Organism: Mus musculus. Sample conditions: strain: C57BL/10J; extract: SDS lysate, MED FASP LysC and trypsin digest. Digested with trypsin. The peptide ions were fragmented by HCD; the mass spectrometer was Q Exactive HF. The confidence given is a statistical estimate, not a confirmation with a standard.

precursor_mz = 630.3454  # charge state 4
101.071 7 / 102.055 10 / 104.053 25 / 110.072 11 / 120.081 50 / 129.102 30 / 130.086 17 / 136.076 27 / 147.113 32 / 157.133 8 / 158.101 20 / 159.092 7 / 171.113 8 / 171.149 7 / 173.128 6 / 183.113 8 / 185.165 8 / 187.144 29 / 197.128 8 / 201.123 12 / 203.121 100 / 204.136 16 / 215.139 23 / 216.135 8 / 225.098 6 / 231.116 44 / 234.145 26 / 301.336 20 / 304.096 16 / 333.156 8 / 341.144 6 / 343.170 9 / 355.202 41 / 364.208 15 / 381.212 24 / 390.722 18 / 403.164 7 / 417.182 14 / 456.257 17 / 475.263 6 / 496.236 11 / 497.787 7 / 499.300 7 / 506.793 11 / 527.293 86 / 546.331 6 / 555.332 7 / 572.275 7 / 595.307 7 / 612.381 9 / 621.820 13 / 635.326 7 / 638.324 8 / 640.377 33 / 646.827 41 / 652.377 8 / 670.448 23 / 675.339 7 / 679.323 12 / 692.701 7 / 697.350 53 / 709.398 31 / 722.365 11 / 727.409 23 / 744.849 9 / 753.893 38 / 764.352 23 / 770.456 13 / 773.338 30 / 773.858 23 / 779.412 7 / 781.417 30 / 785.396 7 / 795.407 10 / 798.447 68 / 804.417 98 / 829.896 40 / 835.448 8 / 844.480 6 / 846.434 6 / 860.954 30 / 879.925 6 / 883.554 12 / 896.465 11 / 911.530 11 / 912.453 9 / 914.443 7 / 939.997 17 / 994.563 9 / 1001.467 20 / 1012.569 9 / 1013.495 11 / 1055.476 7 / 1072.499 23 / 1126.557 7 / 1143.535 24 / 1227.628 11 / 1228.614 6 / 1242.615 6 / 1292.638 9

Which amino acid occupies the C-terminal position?
Lysine, i.e. K.

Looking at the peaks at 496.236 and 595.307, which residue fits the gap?
Subtraction gives 99.071, which matches the residue mass of valine (V) (99.068).

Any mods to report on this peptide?
Negative.

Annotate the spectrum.
147.11: y_1 +K, 234.15: y_2 +S, 381.21: y_3 +F, 496.24: y_4 +D, 595.31: y_5 +V, 1292.64: y_11, 646.83: y_11++, 697.35: y_12++ +T, 753.89: y_13++ +I, 804.42: y_14++ +T, 860.95: y_15++ +I, 940.00: y_17++ +SA, 343.17: b_3 +RAD, 456.26: b_4 +L, 527.29: b_5 +A, 640.38: b_6 +I, 727.41: b_7 +S, 364.21: b_7++, 798.45: b_8 +A, 911.53: b_9 +I, 1012.57: b_10 +T, 506.79: b_10++, 129.10: y_1-H2O, 130.09: y_1-NH3, 216.14: y_2-H2O, 795.41: y_14-H2O++, 709.40: b_7-H2O, 355.20: b_7-H2O++, 390.72: b_8-H2O++, 994.56: b_10-H2O, 497.79: b_10-H2O++, 499.30: a_5, 612.38: a_6, 770.46: a_8, 173.13: internal IS-CO, 183.11: internal IS-H2O, 187.14: internal IT-CO, 197.13: internal IT-H2O, 201.12: internal IS, 215.14: internal IT, 102.06: E immonium, 120.08: F immonium

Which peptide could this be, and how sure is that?
RADLAISAITITPERESVVDFSK
Confidence: 99%
Likely interfering peptide: MVIGMDVAASEFYRDGK (3+), giving 231.12: b_2, 475.26: y_4, 638.32: y_5, 785.40: y_6, 1001.47: y_8, 1072.50: y_9, 1143.54: y_10, 1242.62: y_11